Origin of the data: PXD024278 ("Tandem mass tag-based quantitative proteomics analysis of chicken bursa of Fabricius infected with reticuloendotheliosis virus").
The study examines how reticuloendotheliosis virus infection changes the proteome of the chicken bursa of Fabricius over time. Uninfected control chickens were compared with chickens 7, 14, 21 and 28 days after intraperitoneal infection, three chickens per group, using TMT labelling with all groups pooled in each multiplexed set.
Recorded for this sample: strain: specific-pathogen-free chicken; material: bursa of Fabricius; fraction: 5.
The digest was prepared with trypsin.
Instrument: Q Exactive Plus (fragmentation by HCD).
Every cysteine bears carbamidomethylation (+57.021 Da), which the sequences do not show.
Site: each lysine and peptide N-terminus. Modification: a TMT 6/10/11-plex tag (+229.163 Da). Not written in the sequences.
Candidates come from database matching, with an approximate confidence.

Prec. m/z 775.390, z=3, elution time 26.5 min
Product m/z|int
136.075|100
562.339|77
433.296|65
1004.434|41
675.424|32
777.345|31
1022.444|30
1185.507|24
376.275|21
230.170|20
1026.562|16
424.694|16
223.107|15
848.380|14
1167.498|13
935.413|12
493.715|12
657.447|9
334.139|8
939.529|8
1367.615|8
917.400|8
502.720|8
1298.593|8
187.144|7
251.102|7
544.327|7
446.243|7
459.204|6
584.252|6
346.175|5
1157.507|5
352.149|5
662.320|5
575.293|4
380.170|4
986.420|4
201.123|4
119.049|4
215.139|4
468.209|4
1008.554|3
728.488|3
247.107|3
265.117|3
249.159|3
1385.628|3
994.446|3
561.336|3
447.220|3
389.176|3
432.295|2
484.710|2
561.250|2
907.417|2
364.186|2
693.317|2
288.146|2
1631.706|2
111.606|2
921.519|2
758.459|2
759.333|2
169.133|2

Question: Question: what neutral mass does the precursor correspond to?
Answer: M = (m/z − 1.00728) × 3 = 2323.148 Da.

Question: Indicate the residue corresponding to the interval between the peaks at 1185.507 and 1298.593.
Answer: For a gap of 113.086, the match is leucine or isoleucine (L/I), with residue mass 113.084.

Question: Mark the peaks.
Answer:
mz,ion
376.28,y1+ +K
433.30,y2+ +G
562.34,y3+ +E
675.42,y4+ +I
939.53,y6+ +YT
1026.56,y7+ +S
446.24,b2+ +TD
662.32,b4+ +ES
777.35,b5+ +D
848.38,b6+ +A
935.41,b7+ +S
1022.44,b8+ +S
1185.51,b9+ +Y
1298.59,b10+ +I
1385.63,b11+ +S
544.33,y3-H2O+
758.46,y5-H2O+
921.52,y6-H2O+
1008.55,y7-H2O+
759.33,b5-H2O+
917.40,b7-H2O+
1004.43,b8-H2O+
1167.50,b9-H2O+
1367.62,b11-H2O+
907.42,a7+
994.45,a8+
1157.51,a9+
187.14,internal TI-CO
201.12,internal IS
215.14,internal TI
223.11,internal SY-CO
247.11,internal YT-H2O
251.10,internal SY
265.12,internal YT
334.14,internal SYT-H2O
346.18,internal SYI-H2O
352.15,internal SYT
364.19,internal SYI
136.08,imm(Y)
230.17,cleaved tag

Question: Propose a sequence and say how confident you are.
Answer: TDESDASSYISYTIEGK (secure)